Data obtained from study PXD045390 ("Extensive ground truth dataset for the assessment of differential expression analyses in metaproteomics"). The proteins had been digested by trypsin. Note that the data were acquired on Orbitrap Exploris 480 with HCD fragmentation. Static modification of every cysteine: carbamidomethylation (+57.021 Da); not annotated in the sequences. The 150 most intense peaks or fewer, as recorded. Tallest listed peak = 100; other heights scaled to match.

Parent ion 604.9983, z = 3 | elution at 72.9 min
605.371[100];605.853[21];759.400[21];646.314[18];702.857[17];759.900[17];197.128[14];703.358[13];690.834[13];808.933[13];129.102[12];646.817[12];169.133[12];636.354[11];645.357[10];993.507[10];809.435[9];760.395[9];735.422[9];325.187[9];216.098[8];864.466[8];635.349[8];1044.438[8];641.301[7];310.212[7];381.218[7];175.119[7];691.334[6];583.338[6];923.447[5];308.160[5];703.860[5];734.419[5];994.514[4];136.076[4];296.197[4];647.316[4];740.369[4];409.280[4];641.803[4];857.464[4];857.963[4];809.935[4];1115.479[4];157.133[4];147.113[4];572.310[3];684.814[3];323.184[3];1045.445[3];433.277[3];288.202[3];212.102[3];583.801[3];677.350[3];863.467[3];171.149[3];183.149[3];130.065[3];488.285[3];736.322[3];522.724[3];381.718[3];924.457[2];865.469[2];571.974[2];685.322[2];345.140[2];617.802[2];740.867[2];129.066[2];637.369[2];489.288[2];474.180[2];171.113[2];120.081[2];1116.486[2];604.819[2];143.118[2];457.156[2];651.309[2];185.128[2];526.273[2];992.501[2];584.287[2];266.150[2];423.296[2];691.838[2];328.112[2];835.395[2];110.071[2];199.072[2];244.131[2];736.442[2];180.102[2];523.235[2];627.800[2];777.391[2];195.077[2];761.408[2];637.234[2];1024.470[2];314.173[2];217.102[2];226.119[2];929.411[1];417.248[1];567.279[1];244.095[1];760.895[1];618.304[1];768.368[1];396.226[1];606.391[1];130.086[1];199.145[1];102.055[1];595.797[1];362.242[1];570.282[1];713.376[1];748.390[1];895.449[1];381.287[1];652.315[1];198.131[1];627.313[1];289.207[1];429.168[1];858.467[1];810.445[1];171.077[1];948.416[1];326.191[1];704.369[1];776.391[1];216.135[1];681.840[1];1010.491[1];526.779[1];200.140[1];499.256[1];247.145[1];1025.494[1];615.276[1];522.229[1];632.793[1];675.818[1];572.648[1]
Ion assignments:
| m/z | ion |
|---|---|
| 175.119 | y(1) |
| 288.202 | y(2) |
| 381.218 | y(6)++ |
| 567.279 | y(10)++ |
| 617.802 | y(11)++ |
| 646.314 | y(12)++ |
| 702.857 | y(13)++ |
| 759.400 | y(14)++ |
| 808.933 | y(15)++ |
| 857.464 | y(16)++ |
| 571.974 | y(16)+++ |
| 197.128 | b(2) |
| 296.197 | b(3) |
| 409.280 | b(4) |
| 244.131 | y(4)-NH3++ |
| 169.133 | a(2) |
| 381.287 | a(4) |
| 310.212 | int(PVL) |
| 423.296 | int(PVLI) |
| 102.055 | Imm-E |
| 198.131 | b(2) isotope |
| 289.207 | y(2) isotope |
| 381.718 | y(6)++ isotope |
| 572.310 | y(16)+++ isotope |
| 572.648 | y(16)+++ 2nd isotope |
| 618.304 | y(11)++ isotope |
| 646.817 | y(12)++ isotope |
| 647.316 | y(12)++ 2nd isotope |
| 703.358 | y(13)++ isotope |
| 703.860 | y(13)++ 2nd isotope |
| 759.900 | y(14)++ isotope |
| 760.395 | y(14)++ 2nd isotope |
| 760.895 | y(14)++ 3rd isotope |
| 809.435 | y(15)++ isotope |
| 809.935 | y(15)++ 2nd isotope |
| 857.963 | y(16)++ isotope |
| 858.467 | y(16)++ 2nd isotope |
Peptide: VPVLIGTGAEDTRESIR [99%]
Formula: C77H133N23O27; Calculated monoisotopic mass: 1811.9741 Da; Intensity explained: 34%; Bonds covered: 10 of 16; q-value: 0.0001
Further peaks fit a co-eluting peptide: TNEEVFAEIR, charge 2, m/z 604.30; its peaks: b(2) 216.098, b(3) 345.140, y(3) 417.248, b(4) 474.180, y(4) 488.285, y(5) 635.349, y(6) 734.419, y(7) 863.467, y(8) 992.501